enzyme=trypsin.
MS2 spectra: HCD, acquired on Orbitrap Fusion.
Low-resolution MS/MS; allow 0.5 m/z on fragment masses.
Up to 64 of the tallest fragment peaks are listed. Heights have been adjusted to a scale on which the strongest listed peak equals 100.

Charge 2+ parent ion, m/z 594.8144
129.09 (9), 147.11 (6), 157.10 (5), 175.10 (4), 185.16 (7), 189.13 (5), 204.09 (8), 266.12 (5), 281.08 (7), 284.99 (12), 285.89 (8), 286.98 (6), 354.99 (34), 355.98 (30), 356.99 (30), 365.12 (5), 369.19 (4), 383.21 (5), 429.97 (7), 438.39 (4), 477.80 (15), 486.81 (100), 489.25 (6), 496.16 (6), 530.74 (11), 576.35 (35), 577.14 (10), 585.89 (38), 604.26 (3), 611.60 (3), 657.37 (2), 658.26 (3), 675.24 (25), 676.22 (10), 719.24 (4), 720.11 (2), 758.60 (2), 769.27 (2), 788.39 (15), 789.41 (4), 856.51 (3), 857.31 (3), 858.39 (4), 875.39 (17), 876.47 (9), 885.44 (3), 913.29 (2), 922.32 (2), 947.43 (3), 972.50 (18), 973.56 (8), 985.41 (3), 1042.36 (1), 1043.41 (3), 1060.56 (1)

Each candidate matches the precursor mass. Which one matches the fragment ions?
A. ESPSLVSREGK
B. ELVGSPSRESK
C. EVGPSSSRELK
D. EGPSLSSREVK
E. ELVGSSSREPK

Choice A (ESPSLVSREGK). Matched b and y ions: 14 for A, 4 for B, 6 for C, 4 for D and 3 for E.

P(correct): 0.99
Ion assignments: 147.11 y(1), 204.09 y(2), 489.25 y(4), 576.35 y(5), 675.24 y(6), 788.39 y(7), 875.39 y(8), 438.39 y(8)²⁺, 972.50 y(9), 486.81 y(9)²⁺, 530.74 y(10)²⁺, 856.51 b(8), 985.41 b(9), 129.09 y(1)-H2O, 657.37 y(6)-H2O, 658.26 y(6)-NH3, 858.39 y(8)-NH3, 477.80 y(9)-H2O²⁺, 383.21 b(4)-H2O, 496.16 b(5)-H2O, 189.13 a(2), 585.89 prec-H2O²⁺, 676.22 y(6)+i, 789.41 y(7)+i, 876.47 y(8)+i, 973.56 y(9)+i